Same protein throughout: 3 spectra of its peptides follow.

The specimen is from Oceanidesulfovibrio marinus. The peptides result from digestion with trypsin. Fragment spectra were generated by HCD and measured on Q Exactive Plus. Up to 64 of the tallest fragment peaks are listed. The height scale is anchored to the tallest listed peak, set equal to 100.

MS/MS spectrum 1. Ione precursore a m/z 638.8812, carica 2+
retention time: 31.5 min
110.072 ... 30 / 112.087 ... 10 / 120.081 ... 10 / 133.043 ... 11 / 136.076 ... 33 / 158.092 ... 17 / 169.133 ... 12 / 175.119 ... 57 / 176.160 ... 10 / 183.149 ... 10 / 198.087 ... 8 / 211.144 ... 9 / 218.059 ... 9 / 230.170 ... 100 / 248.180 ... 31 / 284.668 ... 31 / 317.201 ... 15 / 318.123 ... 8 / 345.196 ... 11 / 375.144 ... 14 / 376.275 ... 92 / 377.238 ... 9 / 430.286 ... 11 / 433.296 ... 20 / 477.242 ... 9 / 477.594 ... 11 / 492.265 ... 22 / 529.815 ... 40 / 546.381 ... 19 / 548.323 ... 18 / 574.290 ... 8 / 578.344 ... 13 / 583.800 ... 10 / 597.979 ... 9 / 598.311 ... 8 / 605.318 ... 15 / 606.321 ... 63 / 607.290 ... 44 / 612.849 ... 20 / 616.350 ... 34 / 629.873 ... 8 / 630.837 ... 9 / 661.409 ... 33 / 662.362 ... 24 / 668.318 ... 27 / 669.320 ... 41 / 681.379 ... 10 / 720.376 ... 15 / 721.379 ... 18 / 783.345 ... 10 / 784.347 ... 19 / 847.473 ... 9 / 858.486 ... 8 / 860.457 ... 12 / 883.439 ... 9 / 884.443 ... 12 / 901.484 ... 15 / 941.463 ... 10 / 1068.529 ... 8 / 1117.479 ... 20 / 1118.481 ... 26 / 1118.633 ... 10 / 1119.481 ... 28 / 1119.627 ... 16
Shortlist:
- (+229.16)-SIADLGDK(+229.16) (near certain)
Fragment matches: 376.28 [y1]; 548.32 [y3]; 661.41 [y4]; 847.47 [y6]; 317.20 [b1]; 430.29 [b2]; 616.35 [b4]; 901.48 [b7]; 629.87 [precursor-H2O^2]; 230.17 [intact tag]

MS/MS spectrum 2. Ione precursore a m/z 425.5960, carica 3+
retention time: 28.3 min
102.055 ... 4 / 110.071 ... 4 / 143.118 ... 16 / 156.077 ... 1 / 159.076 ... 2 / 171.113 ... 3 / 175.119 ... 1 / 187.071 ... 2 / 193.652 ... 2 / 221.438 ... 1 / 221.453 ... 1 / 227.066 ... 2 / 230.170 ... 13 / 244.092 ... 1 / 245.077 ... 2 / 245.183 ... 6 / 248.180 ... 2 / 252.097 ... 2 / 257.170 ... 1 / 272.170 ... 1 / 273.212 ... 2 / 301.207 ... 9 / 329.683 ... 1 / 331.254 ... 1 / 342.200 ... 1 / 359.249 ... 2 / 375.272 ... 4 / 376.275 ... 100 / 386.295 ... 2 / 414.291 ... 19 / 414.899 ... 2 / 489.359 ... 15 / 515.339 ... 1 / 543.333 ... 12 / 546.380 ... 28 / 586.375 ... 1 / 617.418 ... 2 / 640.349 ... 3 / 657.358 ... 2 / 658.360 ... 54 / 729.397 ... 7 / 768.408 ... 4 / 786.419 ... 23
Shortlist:
- (+229.16)-AIEDAGLK(+229.16) (near certain)
Fragment matches: 376.28 [y1]; 489.36 [y2]; 245.18 [y2^2]; 546.38 [y3]; 617.42 [y4]; 301.21 [b1]; 414.29 [b2]; 543.33 [b3]; 658.36 [b4]; 729.40 [b5]; 786.42 [b6]; 359.25 [y1-NH3]; 640.35 [b4-H2O]; 768.41 [b6-H2O]; 273.21 [a1]; 386.30 [a2]; 515.34 [a3]; 143.12 [internal GL-CO]; 159.08 [internal DA-CO]; 171.11 [internal GL]; 187.07 [internal DA]; 227.07 [internal ED-H2O]; 244.09 [internal DAG]; 245.08 [internal ED]; 102.06 [Imm-E]; 230.17 [intact tag]

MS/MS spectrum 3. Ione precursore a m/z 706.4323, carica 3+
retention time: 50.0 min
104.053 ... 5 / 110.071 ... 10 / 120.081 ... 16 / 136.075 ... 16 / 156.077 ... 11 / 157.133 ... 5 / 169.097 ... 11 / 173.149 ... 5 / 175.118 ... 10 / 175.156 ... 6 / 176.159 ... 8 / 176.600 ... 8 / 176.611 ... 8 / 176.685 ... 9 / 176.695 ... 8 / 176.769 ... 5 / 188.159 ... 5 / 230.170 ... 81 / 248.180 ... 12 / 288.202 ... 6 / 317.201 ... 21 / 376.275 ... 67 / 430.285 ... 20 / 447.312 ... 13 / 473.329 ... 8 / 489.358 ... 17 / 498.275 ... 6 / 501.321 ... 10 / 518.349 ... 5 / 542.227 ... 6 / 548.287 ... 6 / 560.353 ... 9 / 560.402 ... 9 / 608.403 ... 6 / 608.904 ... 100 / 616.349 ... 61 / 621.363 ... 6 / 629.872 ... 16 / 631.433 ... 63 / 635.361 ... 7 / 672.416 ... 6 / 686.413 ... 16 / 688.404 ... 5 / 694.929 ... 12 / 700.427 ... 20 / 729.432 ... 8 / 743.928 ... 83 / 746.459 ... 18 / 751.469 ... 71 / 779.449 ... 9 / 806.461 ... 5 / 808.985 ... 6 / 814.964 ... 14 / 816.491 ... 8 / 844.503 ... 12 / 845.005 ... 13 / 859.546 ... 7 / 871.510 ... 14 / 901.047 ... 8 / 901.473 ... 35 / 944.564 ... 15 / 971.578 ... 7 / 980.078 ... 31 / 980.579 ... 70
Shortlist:
- (+229.16)-SIADLGDK(+229.16)LDAALK(+229.16) (near certain)
Fragment matches: 376.28 [y1]; 489.36 [y2]; 631.43 [y4]; 746.46 [y5]; 859.55 [y6]; 608.90 [y7^2]; 694.93 [y9^2]; 751.47 [y10^2]; 808.99 [y11^2]; 844.50 [y12^2]; 901.05 [y13^2]; 317.20 [b1]; 430.29 [b2]; 501.32 [b3]; 616.35 [b4]; 729.43 [b5]; 901.47 [b7]; 629.87 [b8^2]; 686.41 [b9^2]; 743.93 [b10^2]; 779.45 [b11^2]; 814.96 [b12^2]; 871.51 [b13^2]; 621.36 [b8-NH3^2]; 473.33 [a3]; 700.43 [precursor-H2O^3]; 230.17 [intact tag]; 845.01 [y12^2 13C]

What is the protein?
Chaperone protein DnaK (dnaK, A0A6P1ZEN0).

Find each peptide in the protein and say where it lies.
AIEDAGLK (317-324), SIADLGDK (543-550), SIADLGDKLDAALK (543-556).

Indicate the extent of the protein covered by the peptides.
In residues: 22 of 638, or 3%.